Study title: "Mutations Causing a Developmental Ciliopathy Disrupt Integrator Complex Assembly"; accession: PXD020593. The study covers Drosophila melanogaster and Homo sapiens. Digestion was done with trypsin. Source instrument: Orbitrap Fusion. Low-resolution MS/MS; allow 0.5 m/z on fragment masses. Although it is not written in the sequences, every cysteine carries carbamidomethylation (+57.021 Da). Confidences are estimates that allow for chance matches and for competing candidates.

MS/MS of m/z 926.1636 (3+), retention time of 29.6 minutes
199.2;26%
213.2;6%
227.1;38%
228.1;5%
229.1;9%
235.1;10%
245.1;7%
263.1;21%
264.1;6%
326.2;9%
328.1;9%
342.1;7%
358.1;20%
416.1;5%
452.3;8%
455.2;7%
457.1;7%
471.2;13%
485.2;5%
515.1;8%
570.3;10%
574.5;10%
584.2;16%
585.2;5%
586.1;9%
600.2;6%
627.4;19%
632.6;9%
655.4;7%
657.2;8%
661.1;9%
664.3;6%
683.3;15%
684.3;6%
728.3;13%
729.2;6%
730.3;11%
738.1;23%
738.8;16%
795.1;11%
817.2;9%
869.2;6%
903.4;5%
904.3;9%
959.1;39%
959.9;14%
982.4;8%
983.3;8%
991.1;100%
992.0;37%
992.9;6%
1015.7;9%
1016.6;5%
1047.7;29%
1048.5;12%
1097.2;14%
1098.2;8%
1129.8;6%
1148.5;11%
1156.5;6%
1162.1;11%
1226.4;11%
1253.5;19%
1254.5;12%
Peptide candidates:
#1 ILVEEVLPM[+15.9949]IQNKPPELSPNLACR | 99%
PTMs: oxidation on M9; Chemical formula: C122H206N32O37S2; Monoisotopic mass: 2775.4663 Da; Precursor mass error: +1.0 ppm; Share of listed intensity explained: 47%; Cleavages seen: 12 of 23; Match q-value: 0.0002; From protein: Integrator complex subunit 10 (IntS10, Q9VZM7); Residues: 171-194; Taxon: Drosophila melanogaster; Observed mass: 2775.469 Da
Peaks accounted for:
  991.1 y17^2
  227.1 b2
  1047.7 y18^2
  199.2 a2
  627.4 y11^2
  1253.5 y11
  584.2 b5
  683.3 b6
  1097.2 y19^2
  1254.5 y11 13C
  1226.4 y21^2
  1162.1 y20^2
  730.3 y6
  817.2 y7
  326.2 b3
  661.1 y17^3
  455.2 b4
  342.1 b6^2
  1156.5 y10
  684.3 b6 13C
  869.2 y15^2
  1129.8 b20^2
  585.2 b5 13C